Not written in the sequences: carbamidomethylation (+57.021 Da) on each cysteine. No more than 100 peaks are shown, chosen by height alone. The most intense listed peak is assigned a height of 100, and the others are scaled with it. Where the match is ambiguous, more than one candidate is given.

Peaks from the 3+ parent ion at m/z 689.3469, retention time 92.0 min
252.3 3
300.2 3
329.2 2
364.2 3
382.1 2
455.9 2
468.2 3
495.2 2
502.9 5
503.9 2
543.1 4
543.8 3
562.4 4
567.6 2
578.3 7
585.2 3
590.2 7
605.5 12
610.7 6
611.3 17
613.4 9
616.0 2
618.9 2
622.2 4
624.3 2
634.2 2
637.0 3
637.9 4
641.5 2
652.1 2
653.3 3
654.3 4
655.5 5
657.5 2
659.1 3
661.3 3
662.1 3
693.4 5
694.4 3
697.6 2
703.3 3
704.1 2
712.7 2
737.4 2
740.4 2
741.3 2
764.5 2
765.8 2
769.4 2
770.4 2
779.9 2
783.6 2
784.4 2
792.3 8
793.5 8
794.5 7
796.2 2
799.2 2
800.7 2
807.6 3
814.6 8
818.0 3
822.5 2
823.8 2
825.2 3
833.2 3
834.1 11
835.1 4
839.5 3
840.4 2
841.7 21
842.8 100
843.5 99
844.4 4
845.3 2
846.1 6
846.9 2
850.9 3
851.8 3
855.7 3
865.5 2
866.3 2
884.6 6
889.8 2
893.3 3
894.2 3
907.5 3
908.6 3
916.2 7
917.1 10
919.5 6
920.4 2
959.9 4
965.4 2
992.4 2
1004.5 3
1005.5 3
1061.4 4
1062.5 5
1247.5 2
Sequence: FSM[Oxidation]PGFK[Label:13C(6)15N(2)]GEGPDVDVNLPK[Label:13C(6)15N(2)]
Estimated confidence: 99%
Other possibilities: none found
Molecular formula: C80[13C]12H140N18[15N]4O29S | Theoretical neutral mass: 2065.0161 Da | Share of listed intensity explained: 15% | Bonds covered: 10 of 18 | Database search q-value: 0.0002 | Observed mass: 2065.019 Da
Labelled peaks:
- 252.3: y2
- 382.1: b3
- 578.3: y5
- 605.5: y17-H2O 3+
- 611.3: y17 3+
- 624.3: y12 2+
- 693.4: y6
- 792.3: y7
- 834.1: y16-H2O 2+
- 959.9: y18 2+
- 1004.5: y9
- 1005.5: b9
- 1061.4: y10
- 1062.5: b10

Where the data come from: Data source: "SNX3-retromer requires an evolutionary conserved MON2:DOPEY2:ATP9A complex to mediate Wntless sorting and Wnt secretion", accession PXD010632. Sample source (organism): Homo sapiens. The sample: strain: RPE-1; material: cell lysate; extract: GFP nanotrap immunoprecipitation; silac channels: GFP (light), GFP-SNX3 (medium), GFP-SNX12 (heavy). Peptides were generated by digestion with trypsin. Precursors were fragmented using CID; instrument: LTQ Orbitrap Velos. Low-resolution MS/MS; allow 0.5 m/z on fragment masses.